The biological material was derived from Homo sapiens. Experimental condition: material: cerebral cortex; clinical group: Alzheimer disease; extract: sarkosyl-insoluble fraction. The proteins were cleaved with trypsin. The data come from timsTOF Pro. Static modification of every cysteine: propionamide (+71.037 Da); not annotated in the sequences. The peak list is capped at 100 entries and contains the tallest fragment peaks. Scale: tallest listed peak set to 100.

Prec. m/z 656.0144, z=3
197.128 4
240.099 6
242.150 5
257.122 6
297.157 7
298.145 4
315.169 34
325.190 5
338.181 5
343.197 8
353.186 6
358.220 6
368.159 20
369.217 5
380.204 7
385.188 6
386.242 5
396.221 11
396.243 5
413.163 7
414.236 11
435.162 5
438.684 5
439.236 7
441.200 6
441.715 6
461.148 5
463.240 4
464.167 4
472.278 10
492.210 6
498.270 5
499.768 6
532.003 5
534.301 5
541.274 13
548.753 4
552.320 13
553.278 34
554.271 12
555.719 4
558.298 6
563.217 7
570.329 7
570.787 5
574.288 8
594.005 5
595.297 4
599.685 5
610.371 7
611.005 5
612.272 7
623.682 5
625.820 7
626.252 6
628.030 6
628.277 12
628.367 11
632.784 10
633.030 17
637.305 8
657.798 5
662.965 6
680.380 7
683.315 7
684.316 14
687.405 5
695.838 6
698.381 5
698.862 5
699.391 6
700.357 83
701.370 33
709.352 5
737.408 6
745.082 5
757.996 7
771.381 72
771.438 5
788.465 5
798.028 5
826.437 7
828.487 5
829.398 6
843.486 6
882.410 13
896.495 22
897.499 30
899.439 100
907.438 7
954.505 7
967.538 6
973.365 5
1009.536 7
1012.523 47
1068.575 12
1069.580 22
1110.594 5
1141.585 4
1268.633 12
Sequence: NSLVGVQQQLQAFNTYR
Certainty: 99%
Molecular formula: C86H136N26O27
Theoretical neutral mass: 1965.0068 Da
Precursor error: +7.4 ppm
Bond coverage: 11 of 16
Source protein: Spectrin beta chain, non-erythrocytic 1 (SPTBN1, Q01082)
Observed mass: 1965.021 Da
Peptide ends: one end was not made by the enzyme
Peak identities:
899.439  y(7)
771.381  y(6)
1012.523  y(8)
315.169  b(3)
553.278  y(4)
552.320  b(6)-18
882.410  y(7)-17
1268.633  y(10)
414.236  b(4)
396.221  b(4)-18
439.236  y(3)
680.380  b(7)-18
826.437  b(8)
625.820  y(10)-18^2
683.315  y(5)-17
954.505  b(9)
570.329  b(6)
297.157  b(3)-18
441.715  y(7)-17^2
386.242  a(4)
338.181  y(2)
498.270  int. QQQL
570.787  y(9)^2
698.862  y(11)^2
698.381  b(7)
298.145  b(3)-17